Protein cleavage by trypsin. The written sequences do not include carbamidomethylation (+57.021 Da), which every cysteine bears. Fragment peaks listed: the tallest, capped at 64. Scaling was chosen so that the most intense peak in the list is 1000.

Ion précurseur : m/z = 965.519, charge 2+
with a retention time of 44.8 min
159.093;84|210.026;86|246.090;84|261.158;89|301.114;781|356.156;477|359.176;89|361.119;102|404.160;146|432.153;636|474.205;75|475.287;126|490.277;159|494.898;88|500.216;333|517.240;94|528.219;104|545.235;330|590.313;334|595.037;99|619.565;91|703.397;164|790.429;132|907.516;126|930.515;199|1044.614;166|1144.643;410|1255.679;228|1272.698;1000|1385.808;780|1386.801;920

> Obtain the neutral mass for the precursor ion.
1929.023 Da, where the mass equals 2 times (m/z − 1.00728).

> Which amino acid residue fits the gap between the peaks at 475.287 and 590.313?
The gap comes to 115.026. The residue that fits is aspartate (D), residue mass 115.027.

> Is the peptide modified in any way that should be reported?
No modification to report.

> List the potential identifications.
ADNMIIQTINLLDTLNK [99%]

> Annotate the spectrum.
246.090 [NM internal], 261.158 [y2], 301.114 [b3], 359.176 [NMI internal], 361.119 [DNM internal], 404.160 [a4], 432.153 [b4], 475.287 [y4], 517.240 [a5], 528.219 [b5-NH3], 545.235 [b5], 590.313 [y5], 703.397 [y6], 930.515 [y8], 1144.643 [y10], 1255.679 [y11-NH3], 1272.698 [y11], 1385.808 [y12], 1386.801 [y12+i]

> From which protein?
Nucleolar protein 56 (ACA1_180800, L8GDR3), residues 176 to 192.